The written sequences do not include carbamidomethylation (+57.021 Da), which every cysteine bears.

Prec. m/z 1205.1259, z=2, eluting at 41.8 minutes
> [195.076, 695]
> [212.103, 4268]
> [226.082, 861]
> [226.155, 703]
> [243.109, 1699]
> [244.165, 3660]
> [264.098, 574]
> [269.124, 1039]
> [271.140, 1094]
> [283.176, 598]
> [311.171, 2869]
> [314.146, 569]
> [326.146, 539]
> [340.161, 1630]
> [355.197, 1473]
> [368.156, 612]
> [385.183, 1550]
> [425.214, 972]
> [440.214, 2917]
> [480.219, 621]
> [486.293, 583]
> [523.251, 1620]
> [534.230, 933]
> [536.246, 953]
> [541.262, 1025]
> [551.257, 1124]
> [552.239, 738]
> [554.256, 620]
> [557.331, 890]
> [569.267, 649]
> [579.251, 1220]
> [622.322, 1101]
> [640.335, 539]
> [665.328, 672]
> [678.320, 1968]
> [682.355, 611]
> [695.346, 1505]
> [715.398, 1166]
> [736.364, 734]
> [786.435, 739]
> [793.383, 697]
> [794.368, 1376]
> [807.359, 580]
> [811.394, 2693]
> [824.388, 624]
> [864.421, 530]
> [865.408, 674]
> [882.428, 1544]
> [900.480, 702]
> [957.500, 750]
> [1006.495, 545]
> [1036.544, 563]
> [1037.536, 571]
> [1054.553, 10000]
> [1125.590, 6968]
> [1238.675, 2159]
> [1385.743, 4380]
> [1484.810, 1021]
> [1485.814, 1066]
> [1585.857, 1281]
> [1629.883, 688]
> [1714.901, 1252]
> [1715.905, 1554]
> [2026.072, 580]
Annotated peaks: 244.17 y2 +PK | 486.29 y4 +LE | 557.33 y5 +A | 715.40 y7 +GT | 786.44 y8 +A | 900.48 y9 +N | 957.50 y10 +G | 1054.55 y11 +P | 1125.59 y12 +A | 1238.68 y13 +I | 1385.74 y14 +F | 1484.81 y15 +V | 1585.86 y16 +T | 1714.90 y17 +E | 271.14 b3 +AAQ | 385.18 b4 +N | 695.35 b7 +PNV | 824.39 b8 +E | 226.16 y2-H2O | 355.20 y3-H2O | 1036.54 y11-H2O | 1037.54 y11-NH3 | 368.16 b4-NH3 | 579.25 b6-NH3 | 678.32 b7-NH3 | 807.36 b8-NH3 | 1006.50 b10-H2O | 212.10 internal NP | 243.11 internal QN | 269.12 internal PGN | 311.17 internal PNV | 314.15 internal AQN | 326.15 internal NPN | 340.16 internal QNP | 425.21 internal NPNV | 440.21 internal PNVE | 541.26 internal PNVET | 1485.81 y15 isotope | 1715.91 y17 isotope
Best candidate: AAQNPNVETVFIAPGNAGTALEPK
Posterior probability: 0.99
Chemical formula: C106H169N29O35
Calculated monoisotopic mass: 2408.2336 Da
Error: +1.5 ppm
Intensity explained: 75%
Cleavages seen: 16 of 23
From protein: Phosphoribosylamine--glycine ligase (purD, B6ENA9)
Location: 19-42
Species: Aliivibrio salmonicida
Stretches of unproven order: A1-Q3, P5-V7, G18-T19, L21-E22, P23-K24

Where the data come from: Material from Aliivibrio salmonicida LFI1238 was analysed. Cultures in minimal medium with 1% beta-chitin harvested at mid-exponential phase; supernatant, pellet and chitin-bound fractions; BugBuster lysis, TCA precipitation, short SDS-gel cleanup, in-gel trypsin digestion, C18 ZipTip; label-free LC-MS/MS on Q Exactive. The sample: strain: LFI1238; medium: minimal medium with 1% beta-chitin as sole carbon source; time: mid-exponential phase. The digesting enzyme was trypsin. Data were collected with HCD fragmentation on Q Exactive.